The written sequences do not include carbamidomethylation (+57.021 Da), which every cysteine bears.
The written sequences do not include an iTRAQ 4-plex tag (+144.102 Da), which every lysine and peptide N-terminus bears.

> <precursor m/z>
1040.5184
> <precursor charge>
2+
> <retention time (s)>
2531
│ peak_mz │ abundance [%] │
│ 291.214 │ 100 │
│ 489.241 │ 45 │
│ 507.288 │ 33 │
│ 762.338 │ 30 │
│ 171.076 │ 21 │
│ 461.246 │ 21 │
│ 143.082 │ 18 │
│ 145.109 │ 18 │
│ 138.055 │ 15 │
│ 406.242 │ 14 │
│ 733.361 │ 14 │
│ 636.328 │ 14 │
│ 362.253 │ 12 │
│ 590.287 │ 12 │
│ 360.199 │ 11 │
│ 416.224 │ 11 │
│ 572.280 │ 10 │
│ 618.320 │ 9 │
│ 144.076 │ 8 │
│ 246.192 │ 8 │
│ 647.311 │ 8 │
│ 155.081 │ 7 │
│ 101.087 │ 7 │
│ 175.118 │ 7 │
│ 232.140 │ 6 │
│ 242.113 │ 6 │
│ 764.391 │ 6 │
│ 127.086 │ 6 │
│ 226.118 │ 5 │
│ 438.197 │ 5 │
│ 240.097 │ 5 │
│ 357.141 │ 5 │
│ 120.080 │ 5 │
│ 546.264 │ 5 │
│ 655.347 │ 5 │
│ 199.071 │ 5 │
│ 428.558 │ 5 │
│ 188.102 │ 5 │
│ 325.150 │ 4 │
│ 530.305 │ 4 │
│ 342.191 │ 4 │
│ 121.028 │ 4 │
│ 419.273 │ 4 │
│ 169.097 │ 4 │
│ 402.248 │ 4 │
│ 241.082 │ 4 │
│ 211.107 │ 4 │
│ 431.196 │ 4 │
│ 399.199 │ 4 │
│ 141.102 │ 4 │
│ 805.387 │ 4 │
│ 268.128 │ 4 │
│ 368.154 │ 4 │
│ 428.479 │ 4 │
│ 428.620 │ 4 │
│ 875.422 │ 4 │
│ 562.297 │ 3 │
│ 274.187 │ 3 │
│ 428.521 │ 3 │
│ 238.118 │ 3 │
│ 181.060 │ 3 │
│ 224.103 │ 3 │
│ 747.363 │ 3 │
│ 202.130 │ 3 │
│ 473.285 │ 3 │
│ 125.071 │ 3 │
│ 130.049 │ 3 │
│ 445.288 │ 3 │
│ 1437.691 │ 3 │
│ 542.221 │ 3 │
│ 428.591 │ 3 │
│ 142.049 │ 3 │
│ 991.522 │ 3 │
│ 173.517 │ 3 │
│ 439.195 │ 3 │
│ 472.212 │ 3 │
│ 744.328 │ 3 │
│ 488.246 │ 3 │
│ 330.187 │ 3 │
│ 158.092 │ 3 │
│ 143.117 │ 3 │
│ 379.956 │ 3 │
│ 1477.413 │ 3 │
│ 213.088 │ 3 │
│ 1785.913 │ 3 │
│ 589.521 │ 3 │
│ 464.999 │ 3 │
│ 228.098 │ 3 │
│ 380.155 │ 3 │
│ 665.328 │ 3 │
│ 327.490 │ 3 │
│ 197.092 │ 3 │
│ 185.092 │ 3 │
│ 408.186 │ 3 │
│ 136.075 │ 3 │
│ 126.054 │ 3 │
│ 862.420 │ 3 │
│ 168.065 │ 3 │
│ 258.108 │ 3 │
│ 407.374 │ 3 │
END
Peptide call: SQETGDLDVGGLQETDK
Assignment confidence: firm
Modified residues: only the fixed ones
Monoisotopic mass: 2079.0211 Da
Mass error: +0.5 ppm
Matched intensity: 51%
Cleavages seen: 13 of 16
Source protein: Fibulin-1 (FBLN1, P23142)
Species: Homo sapiens
Fragment assignments: y1 291.214 | b3 489.241 | y3 507.288 | b6 762.338 | a3 461.246 | intact tag 145.109 | y2 406.242 | y4 636.328 | b4 590.287 | b2 360.199 | b4-H2O 572.280 | y4-H2O 618.320 | b5 647.311 | b1 232.140 | y5 764.391 | internal QE-H2O 240.097 | b2-H2O 342.191 | b7 875.422 | a4 562.297 | y1-NH3 274.187 | y5-NH3 747.363 | y8 991.522 | b3-NH3 472.212 | b6-H2O 744.328 | internal QE 258.108

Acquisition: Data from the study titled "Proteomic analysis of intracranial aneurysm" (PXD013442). Organism(s): Homo sapiens. Recorded for this sample: material: brain vessel tissue; groups in itraq mix: control and three intracranial aneurysm subgroups (pooled). The peptides come from proteins digested with trypsin. Instrument: LTQ Orbitrap (fragmentation by HCD).